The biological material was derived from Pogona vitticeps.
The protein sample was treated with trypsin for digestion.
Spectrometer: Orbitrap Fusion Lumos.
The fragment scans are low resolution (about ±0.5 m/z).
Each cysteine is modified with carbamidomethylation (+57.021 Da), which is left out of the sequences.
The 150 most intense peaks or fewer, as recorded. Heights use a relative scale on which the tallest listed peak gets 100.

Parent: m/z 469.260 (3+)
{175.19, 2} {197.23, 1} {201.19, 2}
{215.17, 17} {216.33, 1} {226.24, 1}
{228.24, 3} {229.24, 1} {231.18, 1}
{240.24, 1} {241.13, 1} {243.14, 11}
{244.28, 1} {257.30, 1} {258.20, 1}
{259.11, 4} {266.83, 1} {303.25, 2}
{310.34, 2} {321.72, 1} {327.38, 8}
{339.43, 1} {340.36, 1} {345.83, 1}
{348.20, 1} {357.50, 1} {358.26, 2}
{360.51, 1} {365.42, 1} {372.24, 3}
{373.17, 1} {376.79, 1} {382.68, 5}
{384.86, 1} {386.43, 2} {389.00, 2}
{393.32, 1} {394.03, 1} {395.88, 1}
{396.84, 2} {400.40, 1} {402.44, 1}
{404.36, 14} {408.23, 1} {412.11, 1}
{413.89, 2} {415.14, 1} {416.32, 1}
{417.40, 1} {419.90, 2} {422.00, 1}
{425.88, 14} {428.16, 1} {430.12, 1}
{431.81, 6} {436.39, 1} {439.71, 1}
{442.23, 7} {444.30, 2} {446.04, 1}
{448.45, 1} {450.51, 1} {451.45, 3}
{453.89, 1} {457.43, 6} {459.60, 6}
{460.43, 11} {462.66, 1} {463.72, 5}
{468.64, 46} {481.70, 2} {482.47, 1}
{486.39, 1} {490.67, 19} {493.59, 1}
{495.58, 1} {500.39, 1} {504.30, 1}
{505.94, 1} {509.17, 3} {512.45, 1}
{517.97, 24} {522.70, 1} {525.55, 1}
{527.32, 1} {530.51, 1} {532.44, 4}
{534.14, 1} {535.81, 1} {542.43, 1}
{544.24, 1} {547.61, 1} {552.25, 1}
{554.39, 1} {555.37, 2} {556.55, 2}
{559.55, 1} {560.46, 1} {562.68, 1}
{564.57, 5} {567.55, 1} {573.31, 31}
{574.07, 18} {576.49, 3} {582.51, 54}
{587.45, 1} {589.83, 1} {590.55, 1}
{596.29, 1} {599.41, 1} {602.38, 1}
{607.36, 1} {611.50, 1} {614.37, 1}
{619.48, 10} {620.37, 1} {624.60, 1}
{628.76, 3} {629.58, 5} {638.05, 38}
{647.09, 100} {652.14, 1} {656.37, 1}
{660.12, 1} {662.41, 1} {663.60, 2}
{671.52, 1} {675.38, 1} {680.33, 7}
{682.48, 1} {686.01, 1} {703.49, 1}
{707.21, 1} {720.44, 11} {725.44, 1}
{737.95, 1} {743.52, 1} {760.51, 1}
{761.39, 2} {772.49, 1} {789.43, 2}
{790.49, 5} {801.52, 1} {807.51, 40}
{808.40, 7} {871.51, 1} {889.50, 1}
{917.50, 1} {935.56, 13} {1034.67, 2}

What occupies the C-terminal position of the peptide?
R (arginine).

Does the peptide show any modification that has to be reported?
None.

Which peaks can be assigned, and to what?
y1 +R 175.19
y2 +Q 303.25
y4 +KT 532.44
y5 +S 619.48
y6 +T 720.44
y7 +S 807.51
y8 +K 935.56
y9 +V 1034.67
y9 2+ 517.97
y10 2+ +E 582.51
y11 2+ +E 647.09
b2 +IE 243.14
b3 +E 372.24
y7-H2O 789.43
y7-NH3 790.49
y11-H2O 2+ 638.05
a2 215.17
y3 or y7 2+ 404.36
y5 13C 620.37
y7 13C 808.40

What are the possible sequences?
1. IEEVKSTSKTQR [99%]

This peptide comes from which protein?
RuvB-like helicase (RUVBL1, A0A6J0V2M3), residues 3 to 14.

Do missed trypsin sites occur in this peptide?
2 in total, after K5 and K9.

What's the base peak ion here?
Identity of m/z 647.09: y11 2+ - the last 11 residues (EEVKSTSKTQR), charge 2+.

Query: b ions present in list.
b2 and b3.